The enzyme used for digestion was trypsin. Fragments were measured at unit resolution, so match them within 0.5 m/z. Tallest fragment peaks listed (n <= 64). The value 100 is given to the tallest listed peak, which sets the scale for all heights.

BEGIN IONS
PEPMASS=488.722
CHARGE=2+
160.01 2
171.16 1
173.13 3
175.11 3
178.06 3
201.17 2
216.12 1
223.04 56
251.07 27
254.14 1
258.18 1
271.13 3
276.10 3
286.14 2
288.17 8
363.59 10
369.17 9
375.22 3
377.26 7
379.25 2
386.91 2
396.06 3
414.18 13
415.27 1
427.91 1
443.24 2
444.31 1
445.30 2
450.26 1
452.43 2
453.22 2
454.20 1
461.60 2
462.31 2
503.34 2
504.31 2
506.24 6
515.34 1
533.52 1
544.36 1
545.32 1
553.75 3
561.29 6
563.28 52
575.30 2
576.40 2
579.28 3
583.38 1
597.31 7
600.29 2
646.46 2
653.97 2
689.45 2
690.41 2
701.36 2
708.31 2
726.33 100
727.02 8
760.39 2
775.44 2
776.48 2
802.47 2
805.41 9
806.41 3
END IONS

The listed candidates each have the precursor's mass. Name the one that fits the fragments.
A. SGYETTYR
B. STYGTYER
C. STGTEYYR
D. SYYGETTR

D, namely SYYGETTR. The b and y ion matches total 4 for A, 3 for B, 3 for C and 13 for D.

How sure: 99%
Peaks accounted for: 726.33 (y6); 223.04 (a2); 563.28 (y5); 251.07 (b2); 414.18 (b3); 363.59 (y6++); 377.26 (y3); 506.24 (y4); 175.11 (y1); 396.06 (b3-H2O); 276.10 (y2); 708.31 (y6-H2O); 443.24 (a4); 453.22 (b4-H2O); 415.27 (b3 M+1)